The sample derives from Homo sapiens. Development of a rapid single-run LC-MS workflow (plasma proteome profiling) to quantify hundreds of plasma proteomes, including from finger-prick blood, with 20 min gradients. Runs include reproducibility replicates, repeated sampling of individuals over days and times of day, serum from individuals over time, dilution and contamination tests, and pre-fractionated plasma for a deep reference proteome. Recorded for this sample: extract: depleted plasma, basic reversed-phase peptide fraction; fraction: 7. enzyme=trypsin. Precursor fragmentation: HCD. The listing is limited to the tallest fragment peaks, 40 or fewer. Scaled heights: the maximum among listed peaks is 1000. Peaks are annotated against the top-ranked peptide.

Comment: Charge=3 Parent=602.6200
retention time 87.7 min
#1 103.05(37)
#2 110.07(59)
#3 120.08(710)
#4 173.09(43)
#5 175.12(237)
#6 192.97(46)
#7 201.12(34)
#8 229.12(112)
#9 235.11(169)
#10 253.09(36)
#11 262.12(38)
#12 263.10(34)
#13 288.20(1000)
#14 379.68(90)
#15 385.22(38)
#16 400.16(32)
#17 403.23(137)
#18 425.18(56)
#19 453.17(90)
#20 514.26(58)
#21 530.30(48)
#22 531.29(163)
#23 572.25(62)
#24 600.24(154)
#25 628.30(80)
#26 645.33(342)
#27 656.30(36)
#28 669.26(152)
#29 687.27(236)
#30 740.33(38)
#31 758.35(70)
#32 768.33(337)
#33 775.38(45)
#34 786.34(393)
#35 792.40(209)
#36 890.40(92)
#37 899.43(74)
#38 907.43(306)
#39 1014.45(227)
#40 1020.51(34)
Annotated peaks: H immonium 110.07, F immonium 120.08, a2+ 173.09, y1+ 175.12, int(ID-CO) 201.12, int(ID) 229.12, int(FS) 235.11, int(DH) 253.09, int(FN) 262.12, int(DF) 263.10, y2+ 288.20, y3-H2O+ 385.22, int(DHF) 400.16, y3+ 403.23, a4+ 425.18, b4+ 453.17, y4-NH3+ 514.26, y4+ 531.29, a5+ 572.25, b5+ 600.24, y5-NH3+ 628.30, y5+ 645.33, b6-H2O+ 669.26, b6+ 687.27, a7+ 758.35, b7-H2O+ 768.33, y6-NH3+ 775.38, b7+ 786.34, y6+ 792.40, y7-NH3+ 890.40, b8+ 899.43, y7+ 907.43, b9+ 1014.45, y8+ 1020.51
Plausible peptides:
#1 AEDHFSVIDFNQN[Deamidated]IR - 0.99
PTMs: deamidation on N13
Precursor mass error: +0.1 ppm
Bond coverage: 11 of 14
Protein: Inter-alpha-trypsin inhibitor heavy chain H2 (ITIH2, P19823)
Position in protein: 342-356
Measured neutral mass: 1804.838 Da